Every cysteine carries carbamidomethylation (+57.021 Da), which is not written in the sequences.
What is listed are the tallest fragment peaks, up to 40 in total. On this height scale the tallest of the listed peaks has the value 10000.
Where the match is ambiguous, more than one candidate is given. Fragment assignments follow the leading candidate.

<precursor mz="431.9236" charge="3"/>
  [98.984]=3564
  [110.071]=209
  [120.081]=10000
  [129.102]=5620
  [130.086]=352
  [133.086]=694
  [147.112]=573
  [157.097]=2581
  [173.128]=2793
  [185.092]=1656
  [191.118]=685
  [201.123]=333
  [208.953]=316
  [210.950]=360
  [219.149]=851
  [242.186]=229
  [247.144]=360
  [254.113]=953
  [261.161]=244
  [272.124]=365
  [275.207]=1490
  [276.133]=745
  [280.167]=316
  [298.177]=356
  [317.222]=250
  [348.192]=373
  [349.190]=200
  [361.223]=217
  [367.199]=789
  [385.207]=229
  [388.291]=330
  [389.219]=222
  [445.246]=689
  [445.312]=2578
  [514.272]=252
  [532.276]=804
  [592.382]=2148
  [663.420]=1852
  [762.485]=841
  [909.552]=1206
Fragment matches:
- y1, 147.112
- y2, 275.207
- y3, 388.291
- y4, 445.312
- y5, 592.382
- y6, 663.420
- y7, 762.485
- y8, 909.552
- b2, 185.092
- b3, 272.124
- b4, 385.207
- b5, 532.276
- y1-H2O, 129.102
- y1-NH3, 130.086
- b3-H2O, 254.113
- b4-H2O, 367.199
- a2, 157.097
- int(SI-CO), 173.128
- int(SI), 201.123
- int(FV-CO), 219.149
- int(LK), 242.186
- int(FV), 247.144
- int(IF), 261.161
- int(AFG), 276.133
- int(PSI-H2O), 280.167
- int(PSI), 298.177
- int(SIF), 348.192
- int(AFGL), 389.219
- int(PSIF), 445.246
- Imm-F, 120.081
Candidates: {"SPSIFVAFGLKK": "99%"}
PTMs: none
Formula: C63H100N14O15
Calculated mass: 1292.7493 Da
Precursor error: -0.2 ppm
Share of listed intensity explained: 86%
Bonds covered: 10 of 11
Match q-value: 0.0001
Order not shown by the fragments: S1-P2

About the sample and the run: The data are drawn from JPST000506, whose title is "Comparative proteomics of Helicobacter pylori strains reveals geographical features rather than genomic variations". Sample conditions: organism: Helicobacter pylori. Digestion enzyme: trypsin.